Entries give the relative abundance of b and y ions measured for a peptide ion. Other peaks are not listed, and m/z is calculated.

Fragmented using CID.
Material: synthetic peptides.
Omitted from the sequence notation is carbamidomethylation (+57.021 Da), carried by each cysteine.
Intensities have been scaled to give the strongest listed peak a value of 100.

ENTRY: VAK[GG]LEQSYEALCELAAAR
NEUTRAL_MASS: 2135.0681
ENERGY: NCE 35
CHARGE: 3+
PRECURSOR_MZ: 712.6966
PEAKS
246.156[18] (y2)
251.161[2] (y5++)
315.682[1] (y6++)
317.193[55] (y3)
388.230[73] (y4)
395.697[17] (y7++)
413.251[8] (b3)
452.239[11] (y8++)
487.758[5] (y9++)
501.314[38] (y5)
517.269[2] (b8++)
526.335[10] (b4)
552.279[4] (y10++)
581.791[13] (b9++)
617.309[33] (b10++)
630.357[53] (y6)
633.811[5] (y11++)
655.377[18] (b5)
673.851[32] (b11++)
677.327[9] (y12++)
741.356[8] (y13++)
753.867[15] (b12++)
783.436[17] (b6)
790.388[100] (y7)
805.878[3] (y14++)
818.388[41] (b13++)
862.420[6] (y15++)
870.468[9] (b7)
874.930[69] (b14++)
903.472[22] (y8)
910.448[84] (b15++)
945.967[48] (b16++)
974.509[19] (y9)
981.485[46] (b17++)
983.489[17] (y16++)
1019.007[3] (y17++)
1033.531[8] (b8)
1103.551[6] (y10)
1162.574[8] (b9)
1233.611[10] (b10)
1346.695[8] (b11)
$$$$

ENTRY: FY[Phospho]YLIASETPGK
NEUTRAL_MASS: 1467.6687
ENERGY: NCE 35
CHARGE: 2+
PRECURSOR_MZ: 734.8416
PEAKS
301.187[17] (y3)
391.105[20] (b2)
402.235[11] (y4)
531.277[9] (y5)
554.169[23] (b3)
618.309[40] (y6)
661.307[3] (y11++)
667.253[53] (b4)
689.346[100] (y7)
780.337[50] (b5)
802.430[43] (y8)
851.374[24] (b6)
915.515[13] (y9)
938.406[5] (b7)
1067.448[6] (b8)
1078.578[21] (y10)
1168.496[18] (b9)
1321.608[2] (y11)
1322.570[2] (b11)
$$$$

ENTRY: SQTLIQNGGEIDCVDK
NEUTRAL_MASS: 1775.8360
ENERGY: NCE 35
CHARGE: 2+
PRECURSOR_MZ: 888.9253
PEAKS
262.140[3] (y2)
317.146[7] (b3)
361.208[3] (y3)
430.230[12] (b4)
521.239[22] (y4)
543.314[28] (b5)
617.772[2] (y11++)
636.266[54] (y5)
671.372[10] (b6)
674.314[5] (y12++)
730.856[4] (y13++)
749.350[28] (y6)
781.380[34] (y14++)
785.415[14] (b7)
842.437[10] (b8)
845.409[3] (y15++)
878.392[7] (y7)
935.414[25] (y8)
992.435[66] (y9)
1028.501[11] (b10)
1106.478[85] (y10)
1141.585[20] (b11)
1234.537[100] (y11)
1256.612[19] (b12)
1347.621[61] (y12)
1416.642[5] (b13)
1460.705[19] (y13)
1515.711[15] (b14)
1561.753[14] (y14)
1630.738[9] (b15)
$$$$

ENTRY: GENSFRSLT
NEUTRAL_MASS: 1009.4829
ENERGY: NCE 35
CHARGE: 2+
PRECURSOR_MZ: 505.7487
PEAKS
187.071[9] (b2)
233.150[3] (y2)
301.114[8] (b3)
320.182[10] (y3)
355.695[2] (y6++)
388.146[12] (b4)
389.678[3] (b7++)
412.717[27] (y7++)
446.220[100] (b8++)
476.283[19] (y4)
477.238[18] (y8++)
535.215[5] (b5)
623.351[19] (y5)
691.316[14] (b6)
710.383[16] (y6)
778.348[5] (b7)
824.426[20] (y7)
891.432[58] (b8)
$$$$

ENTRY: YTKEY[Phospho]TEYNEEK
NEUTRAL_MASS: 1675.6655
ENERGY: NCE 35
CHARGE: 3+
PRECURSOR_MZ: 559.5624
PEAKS
203.103[2] (y3++)
261.632[1] (b4++)
265.118[8] (b2)
276.155[15] (y2)
341.656[20] (y5++)
383.146[8] (b5++)
393.213[1] (b3)
405.198[5] (y3)
406.177[3] (y6++)
433.670[16] (b6++)
456.701[8] (y7++)
498.192[38] (b7++)
519.241[40] (y4)
522.256[6] (b4)
579.723[9] (b8++)
636.745[4] (b9++)
682.304[100] (y5)
701.266[10] (b10++)
706.784[29] (y10++)
757.308[37] (y11++)
765.286[19] (b5)
765.787[7] (b11++)
811.347[29] (y6)
866.333[9] (b6)
912.395[7] (y7)
995.376[18] (b7)
1158.439[2] (b8)
$$$$

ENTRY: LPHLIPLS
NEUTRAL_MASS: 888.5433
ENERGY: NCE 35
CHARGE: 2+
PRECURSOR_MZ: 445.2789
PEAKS
211.144[14] (b2)
219.134[4] (y2)
287.689[1] (b5++)
316.187[66] (y3)
336.216[21] (b6++)
348.203[9] (b3)
388.737[8] (y7++)
392.758[100] (b7++)
429.271[33] (y4)
461.287[8] (b4)
574.371[75] (b5)
671.424[9] (b6)
679.414[3] (y6)
776.466[5] (y7)
784.508[38] (b7)
$$$$

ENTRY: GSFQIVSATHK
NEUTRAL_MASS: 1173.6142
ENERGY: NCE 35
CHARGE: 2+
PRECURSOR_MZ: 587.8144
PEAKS
284.172[5] (y2)
292.129[3] (b3)
385.219[13] (y3)
420.188[9] (b4)
442.253[8] (y8++)
456.257[16] (y4)
515.788[32] (y9++)
533.272[22] (b5)
543.289[62] (y5)
559.304[4] (y10++)
632.340[12] (b6)
642.357[100] (y6)
719.372[5] (b7)
755.441[56] (y7)
790.409[4] (b8)
883.500[20] (y8)
891.457[3] (b9)
1028.516[8] (b10)
1030.568[2] (y9)
$$$$